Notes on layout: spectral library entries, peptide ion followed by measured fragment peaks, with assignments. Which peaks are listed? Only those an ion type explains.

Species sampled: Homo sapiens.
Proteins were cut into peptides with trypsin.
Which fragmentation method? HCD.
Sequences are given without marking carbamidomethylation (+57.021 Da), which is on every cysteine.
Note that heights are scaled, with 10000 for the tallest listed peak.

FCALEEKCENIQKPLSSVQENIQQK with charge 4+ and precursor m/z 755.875
101.072 | 2046 Imm-Q
120.081 | 10000 Imm-F
129.103 | 4006 y1-H2O
133.043 | 665 Imm-C(cam)
147.113 | 1560 y1
157.134 | 708 int(AL-CO)
185.128 | 919 int(AL)
228.134 | 926 int(NI)
232.075 | 664 int(CA)
257.161 | 1099 y2-H2O
258.145 | 1812 y2-NH3
275.172 | 1449 y2
280.112 | 1669 a2
298.176 | 701 int(PLS)
308.107 | 6128 b2
345.159 | 708 int(CAL)
379.144 | 3552 b3
385.218 | 1686 y3-H2O
386.204 | 2157 y3-NH3
403.231 | 1392 y3
435.227 | 2123 y7-H2O++
492.229 | 658 b4
516.314 | 1445 y4
630.359 | 2981 y5
641.266 | 699 b10++
685.868 | 1180 y12++
741.381 | 760 y6-H2O
759.400 | 5557 y6
805.429 | 774 y14-NH3++
869.446 | 768 y7-H2O
870.435 | 2930 y7-NH3
887.461 | 5200 y7
905.136 | 2015 y23+++
905.469 | 5054 y23+++ iso1
958.467 | 679 y24+++
958.808 | 1423 b24+++
1009.482 | 1127 b17-NH3++
1017.975 | 734 b17++
1160.581 | 834 y10
1370.734 | 2114 y12
Assignment confidence: 0.99